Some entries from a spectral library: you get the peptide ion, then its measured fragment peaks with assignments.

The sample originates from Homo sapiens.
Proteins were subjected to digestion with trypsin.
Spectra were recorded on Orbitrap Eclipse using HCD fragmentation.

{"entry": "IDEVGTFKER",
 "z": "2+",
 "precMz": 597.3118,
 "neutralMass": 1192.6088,
 "data": [[86.096,53,"Imm-L/I"],[102.055,13,"Imm-E"],[110.071,42],[120.081,23,"Imm-F"],[127.087,17],[129.102,67],[130.086,24],[136.076,24],[141.065,11],[147.113,33],[155.081,11],[157.133,9],[171.076,14],[173.129,32],[175.119,59,"y1"],[181.596,43],[183.113,25],[187.144,14],[199.107,11],[201.123,57,"a2"],[204.135,10],[212.104,9],[217.082,12,"int(DE-28)"],[227.104,22],[229.119,69,"b2"],[240.134,20,"int(KE-18)"],[244.167,10],[245.076,14,"int(DE)"],[258.147,12,"int(KE)"],[286.141,9,"int(EVG)"],[304.162,12,"y2"],[357.070,25],[358.164,37,"b3"],[359.069,17],[359.206,21],[373.211,33],[401.208,16],[419.234,10],[432.259,14,"y3"],[433.746,10],[434.242,13,"int(GTFK)"],[449.213,9],[474.253,12,"y8-18^2"],[474.753,12,"y8-17^2"],[478.223,9],[483.261,20,"y8^2"],[518.778,34],[519.273,15],[540.773,24,"y9^2"],[548.473,8],[562.293,12,"y4-17"],[579.334,12,"y4"],[587.787,23],[588.293,23],[591.617,11],[680.377,14,"y5"],[732.373,12],[733.383,14],[737.400,100,"y6"],[778.372,12],[836.469,29,"y7"],[965.515,15,"y8"],[992.489,18],[1080.536,30,"y9"]]}
Certainty: confident, 99%

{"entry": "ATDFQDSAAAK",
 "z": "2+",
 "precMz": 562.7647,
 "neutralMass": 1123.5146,
 "data": [[83.061,18],[84.045,26,"Imm-Q-17"],[84.082,37,"Imm-K-17"],[86.097,26],[100.077,48],[101.072,15,"Imm-Q"],[110.061,20],[110.072,92],[120.082,57,"Imm-F"],[127.088,25],[129.104,44,"y1-18"],[130.088,28,"y1-17"],[136.077,16],[145.099,66,"a2"],[147.114,50,"y1"],[155.083,45,"b2-18"],[171.078,15],[173.094,47,"b2"],[173.131,19],[175.121,29],[181.599,16],[189.089,11,"int(TD-28)"],[199.073,12,"int(TD-18)"],[200.142,11,"y2-18"],[201.125,10,"y2-17"],[217.085,15,"int(TD)"],[218.153,39,"y2"],[223.158,17],[235.111,37],[244.097,17,"int(QD)"],[251.153,17],[256.096,13],[258.149,13],[270.112,51,"b3-18"],[276.138,13,"int(FQ)"],[287.170,13],[288.123,36,"b3"],[289.191,28,"y3"],[301.168,28],[336.687,23],[352.168,16],[360.228,14,"y4"],[363.193,15],[385.140,14],[391.169,12,"int(DFQ)"],[407.201,15],[419.736,16],[447.263,31,"y5"],[450.225,11],[456.178,10],[457.259,35],[463.253,15],[476.731,20,"y9^2"],[527.248,11,"y10^2"],[553.768,42,"p-18^2"],[588.319,43],[650.816,13],[672.341,11,"y7-18"],[673.328,28,"y7-17"],[690.352,72,"y7"],[701.404,29],[837.421,45,"y8"],[838.436,26],[952.453,100,"y9"]]}
Certainty: confident, 99%

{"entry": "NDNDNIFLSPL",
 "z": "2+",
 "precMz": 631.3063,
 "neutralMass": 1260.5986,
 "data": [[102.055,6],[110.071,22],[120.080,64,"Imm-F"],[129.102,7],[130.086,8],[136.075,20],[143.118,7],[144.066,4],[147.112,9],[150.058,4],[155.081,4],[157.097,9,"int(SP-28)"],[157.133,5],[159.091,6],[172.071,6],[173.128,4],[175.119,7],[181.579,16],[181.600,20],[185.092,8,"int(SP)"],[185.129,4],[187.107,5],[187.143,5],[189.086,6],[197.129,5],[199.180,14],[215.138,6],[227.175,7],[229.155,100,"y2"],[230.077,6,"b2"],[259.143,4],[263.141,7],[287.138,4],[292.132,6],[316.187,23,"y3"],[320.125,4],[459.148,4,"b4"],[546.262,8],[576.341,12,"y5"],[610.818,5],[613.277,5],[625.293,5],[625.637,5],[669.257,4,"b6-17"],[686.278,13,"b6"],[691.619,8],[691.873,5],[709.132,13],[709.371,9],[717.386,6],[732.871,5],[749.393,4],[773.880,4],[812.419,4],[816.323,6,"b7-17"],[838.396,5],[838.895,7],[870.112,4],[929.402,7,"b8-17"],[946.436,9,"b8"],[1016.440,11,"b9-17"],[1017.404,6],[1033.469,14,"b9"],[1034.459,7]]}
Certainty: confident, 99%

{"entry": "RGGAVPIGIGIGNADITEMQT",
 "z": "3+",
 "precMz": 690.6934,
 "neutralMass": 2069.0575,
 "data": [[110.070,40],[120.065,17,"y1"],[120.080,81],[129.101,44],[130.085,31],[136.075,39],[143.117,19],[147.112,34],[172.070,21],[173.127,19],[175.118,19],[181.578,28],[181.597,100],[183.148,25],[186.124,14],[187.143,84],[197.129,17],[199.179,63],[199.197,14],[201.122,27],[213.087,19],[215.138,29],[230.113,25,"y2-18"],[231.095,31,"y2-17"],[233.064,15],[244.164,40],[248.122,18,"y2"],[260.104,27],[271.142,14],[304.162,14],[342.184,18,"b4"],[354.710,15,"b8^2"],[411.249,20,"b9^2"],[413.262,22,"a5"],[439.764,22,"b10^2"],[441.256,73,"b5"],[477.243,25],[477.579,29],[496.304,48,"b11^2"],[503.301,17],[617.353,33,"b14^2"],[623.399,21,"a7"],[642.336,16],[651.393,33,"b7"],[680.428,15],[681.332,18],[681.834,18],[685.017,24,"p-17^3"],[685.362,17],[708.408,82,"b8"],[709.422,36],[793.507,23],[809.445,33],[819.366,17,"y7-18"],[821.493,31,"b9"],[846.093,42],[846.440,62,"b18^2"],[846.956,25],[851.402,17],[860.440,16],[866.401,15],[878.513,81,"b10"],[975.989,19,"b20^2"],[1079.463,23,"y10"]]}
Certainty: confident, 99%